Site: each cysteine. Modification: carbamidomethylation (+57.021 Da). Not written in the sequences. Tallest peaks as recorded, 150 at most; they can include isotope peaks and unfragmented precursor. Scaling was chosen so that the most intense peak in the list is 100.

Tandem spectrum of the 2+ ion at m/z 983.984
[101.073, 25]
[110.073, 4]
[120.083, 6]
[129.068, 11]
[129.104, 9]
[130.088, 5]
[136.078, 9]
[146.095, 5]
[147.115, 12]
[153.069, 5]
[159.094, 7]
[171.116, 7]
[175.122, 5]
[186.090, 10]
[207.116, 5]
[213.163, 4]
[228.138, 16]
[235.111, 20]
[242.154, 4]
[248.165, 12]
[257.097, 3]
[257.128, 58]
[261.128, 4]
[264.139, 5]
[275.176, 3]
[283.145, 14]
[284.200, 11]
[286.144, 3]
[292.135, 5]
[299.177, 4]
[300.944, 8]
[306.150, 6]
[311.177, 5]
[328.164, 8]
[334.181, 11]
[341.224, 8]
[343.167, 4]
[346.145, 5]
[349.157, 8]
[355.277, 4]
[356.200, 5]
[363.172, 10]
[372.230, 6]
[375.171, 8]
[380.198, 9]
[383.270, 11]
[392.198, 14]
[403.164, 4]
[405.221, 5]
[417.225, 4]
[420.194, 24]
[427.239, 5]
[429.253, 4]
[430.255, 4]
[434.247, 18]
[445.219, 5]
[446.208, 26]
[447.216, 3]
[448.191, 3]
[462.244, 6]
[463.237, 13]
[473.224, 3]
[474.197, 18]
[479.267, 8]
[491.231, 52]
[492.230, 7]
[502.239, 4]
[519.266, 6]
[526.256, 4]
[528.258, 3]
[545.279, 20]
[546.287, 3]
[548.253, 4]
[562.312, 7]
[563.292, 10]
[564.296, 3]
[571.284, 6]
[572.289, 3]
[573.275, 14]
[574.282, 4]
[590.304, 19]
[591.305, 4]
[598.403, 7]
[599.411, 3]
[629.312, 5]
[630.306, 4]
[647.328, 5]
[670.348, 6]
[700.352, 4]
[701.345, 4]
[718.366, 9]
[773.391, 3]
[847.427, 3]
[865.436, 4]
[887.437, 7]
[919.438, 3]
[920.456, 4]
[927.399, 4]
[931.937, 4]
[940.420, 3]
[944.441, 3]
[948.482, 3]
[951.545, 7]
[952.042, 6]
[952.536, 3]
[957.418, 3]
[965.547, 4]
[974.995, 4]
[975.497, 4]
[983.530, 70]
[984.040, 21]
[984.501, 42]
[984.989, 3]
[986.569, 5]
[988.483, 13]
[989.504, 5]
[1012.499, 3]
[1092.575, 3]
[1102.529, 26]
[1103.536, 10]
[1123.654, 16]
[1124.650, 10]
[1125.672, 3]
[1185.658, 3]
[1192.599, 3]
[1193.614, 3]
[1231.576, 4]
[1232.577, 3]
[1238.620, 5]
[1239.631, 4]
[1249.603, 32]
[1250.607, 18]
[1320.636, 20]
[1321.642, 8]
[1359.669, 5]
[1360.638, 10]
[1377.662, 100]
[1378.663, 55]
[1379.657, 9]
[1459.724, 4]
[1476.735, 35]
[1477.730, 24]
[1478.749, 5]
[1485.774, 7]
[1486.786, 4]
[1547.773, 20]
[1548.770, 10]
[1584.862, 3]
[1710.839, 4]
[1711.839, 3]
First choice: AGQYAVGAFNTNN(-nh3)LEWTK [0.35]; alternatively AGQYAVGAFNTN(-nh3)NLEWTK [0.35]
Fragment ions for the first candidate: {"101.07": "a2", "120.08": "imm F", "129.07": "b2", "129.10": "y1-18", "130.09": "y1-17", "136.08": "imm Y", "147.12": "y1", "159.09": "imm W", "171.12": "int. AV", "186.09": "int. GQ", "207.12": "int. YA-28", "228.14": "int. AVG", "235.11": "int. YA", "248.17": "y2", "257.13": "b3", "264.14": "int. QY-28", "292.14": "int. QY", "299.18": "int. AVGA", "334.18": "int. YAV", "349.16": "int. GQY", "363.17": "int. QYA", "392.20": "a4", "403.16": "b4-17", "420.19": "b4", "434.25": "y3", "462.24": "int. QYAV", "463.24": "a5", "473.22": "b5-18", "491.23": "b5", "492.23": "b5 M+1", "545.28": "y4-18", "546.29": "y4-18 M+1", "563.29": "y4", "564.30": "y4 M+1", "573.28": "b6-17", "574.28": "b6-17 M+1", "590.30": "b6", "591.31": "b6 M+1", "629.31": "b7-18", "647.33": "b7", "700.35": "b8-18", "718.37": "b8", "773.39": "y6", "847.43": "b9-18", "865.44": "b9", "887.44": "y7", "988.48": "y8", "1102.53": "y9", "1103.54": "y9 M+1", "1249.60": "y10", "1250.61": "y10 M+1", "1320.64": "y11", "1321.64": "y11 M+1", "1360.64": "y12-17", "1377.66": "y12", "1378.66": "y12 M+1", "1379.66": "y12 M+2", "1476.74": "y13", "1477.73": "y13 M+1", "1547.77": "y14", "1548.77": "y14 M+1", "1710.84": "y15", "1711.84": "y15 M+1"}

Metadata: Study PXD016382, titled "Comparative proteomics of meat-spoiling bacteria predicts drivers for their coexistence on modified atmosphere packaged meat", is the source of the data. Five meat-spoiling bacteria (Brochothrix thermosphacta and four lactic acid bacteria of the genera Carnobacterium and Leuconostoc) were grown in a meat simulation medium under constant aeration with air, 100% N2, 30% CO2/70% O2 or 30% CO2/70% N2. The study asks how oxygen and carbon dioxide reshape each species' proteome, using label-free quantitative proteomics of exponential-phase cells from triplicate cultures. The proteins had been digested by trypsin. Which instrument and fragmentation? Q Exactive HF-X and HCD.